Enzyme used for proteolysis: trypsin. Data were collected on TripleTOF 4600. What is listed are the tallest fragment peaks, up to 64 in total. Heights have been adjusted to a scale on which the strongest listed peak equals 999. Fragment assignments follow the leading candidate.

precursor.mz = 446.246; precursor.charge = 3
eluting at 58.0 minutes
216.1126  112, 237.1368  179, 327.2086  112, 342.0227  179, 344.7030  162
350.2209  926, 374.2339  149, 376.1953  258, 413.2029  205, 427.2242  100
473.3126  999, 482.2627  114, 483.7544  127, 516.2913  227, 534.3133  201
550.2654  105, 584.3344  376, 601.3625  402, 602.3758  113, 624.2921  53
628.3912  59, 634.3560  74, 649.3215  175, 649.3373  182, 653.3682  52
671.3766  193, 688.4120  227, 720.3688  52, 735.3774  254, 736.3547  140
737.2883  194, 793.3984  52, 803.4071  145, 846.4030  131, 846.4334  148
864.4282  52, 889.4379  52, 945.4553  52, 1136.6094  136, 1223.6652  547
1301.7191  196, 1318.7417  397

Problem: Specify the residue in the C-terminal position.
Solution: Lysine, K.

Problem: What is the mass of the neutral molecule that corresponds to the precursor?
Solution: 1335.716 Da, which is the difference m/z − 1.00728 multiplied by 3.

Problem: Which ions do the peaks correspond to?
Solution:
374.2339 y3 +NLK
473.3126 y4 +V
601.3625 y5 +Q
688.4120 y6 +S
344.7030 y6²⁺
237.1368 b2 +VH
350.2209 b3 +L
534.3133 b5 +PS
649.3373 b6 +D
736.3547 b7 +S
864.4282 b8 +Q
584.3344 y5-NH3
671.3766 y6-NH3
516.2913 b5-H2O
846.4030 b8-H2O

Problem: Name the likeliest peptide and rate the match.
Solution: VHLPSDSQVNLK
Probability correct: 0.99

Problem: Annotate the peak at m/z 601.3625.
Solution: Peak m/z 601.3625 -> y5: the last 5 residues (QVNLK), charge 1+.

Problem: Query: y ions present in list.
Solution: y3, y4, y5 and y6.

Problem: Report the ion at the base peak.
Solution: m/z 473.3126 = y4; the last 4 residues (VNLK), charge 1+.

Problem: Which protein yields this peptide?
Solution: Proliferation-associated SNF2-like protein (XELAEV_18034801mg, A0A974HBG5), residues 551 to 562; it is shared, with other genes numbering 1.